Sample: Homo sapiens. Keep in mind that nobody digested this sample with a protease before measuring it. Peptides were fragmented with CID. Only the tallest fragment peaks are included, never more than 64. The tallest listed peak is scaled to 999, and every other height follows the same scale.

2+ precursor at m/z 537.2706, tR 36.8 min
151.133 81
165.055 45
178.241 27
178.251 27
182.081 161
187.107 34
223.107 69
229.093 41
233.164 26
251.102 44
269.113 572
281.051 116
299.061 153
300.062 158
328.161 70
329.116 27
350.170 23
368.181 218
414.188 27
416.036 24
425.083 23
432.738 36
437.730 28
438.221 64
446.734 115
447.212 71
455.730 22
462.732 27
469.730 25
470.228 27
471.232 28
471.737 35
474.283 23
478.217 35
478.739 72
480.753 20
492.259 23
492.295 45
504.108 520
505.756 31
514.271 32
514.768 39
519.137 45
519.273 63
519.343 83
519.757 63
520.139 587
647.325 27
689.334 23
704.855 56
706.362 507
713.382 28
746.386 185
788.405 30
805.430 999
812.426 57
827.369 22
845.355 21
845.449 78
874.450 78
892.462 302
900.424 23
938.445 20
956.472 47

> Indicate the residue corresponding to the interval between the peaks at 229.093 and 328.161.
Gap: 99.068 | Match: valine (V) | Residue mass: 99.068

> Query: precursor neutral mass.
M = (m/z − 1.00728) × 2 = 1072.527 Da.

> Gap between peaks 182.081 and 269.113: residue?
Measured gap 87.032 versus residue mass 87.032: a match to serine (S).

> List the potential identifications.
* NNVAHGIVSY | 99%

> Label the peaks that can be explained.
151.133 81 n/a
165.055 45 n/a
178.241 27 n/a
178.251 27 n/a
182.081 161 y1
187.107 34 int. VS
223.107 69 n/a
229.093 41 b2
233.164 26 n/a
251.102 44 y2-H2O
269.113 572 y2
281.051 116 n/a
299.061 153 n/a
300.062 158 n/a
328.161 70 b3
329.116 27 n/a
350.170 23 y3-H2O
368.181 218 y3
414.188 27 n/a
416.036 24 n/a
425.083 23 n/a
432.738 36 n/a
437.730 28 b9-H2O^2
438.221 64 b9-NH3^2
446.734 115 b9^2
447.212 71 n/a
455.730 22 n/a
462.732 27 n/a
469.730 25 n/a
470.228 27 n/a
471.232 28 n/a
471.737 35 y9-NH3^2
474.283 23 n/a
478.217 35 n/a
478.739 72 n/a
480.753 20 n/a
492.259 23 n/a
492.295 45 n/a
504.108 520 n/a
505.756 31 n/a
514.271 32 n/a
514.768 39 n/a
519.137 45 n/a
519.273 63 n/a
519.343 83 n/a
519.757 63 n/a
520.139 587 n/a
647.325 27 n/a
689.334 23 b7-NH3
704.855 56 n/a
706.362 507 b7
713.382 28 n/a
746.386 185 y7
788.405 30 b8-NH3
805.430 999 b8
812.426 57 n/a
827.369 22 n/a
845.355 21 n/a
845.449 78 y8
874.450 78 b9-H2O
892.462 302 b9
900.424 23 n/a
938.445 20 n/a
956.472 47 n/a

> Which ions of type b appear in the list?
b2, b3, b7, b8 and b9.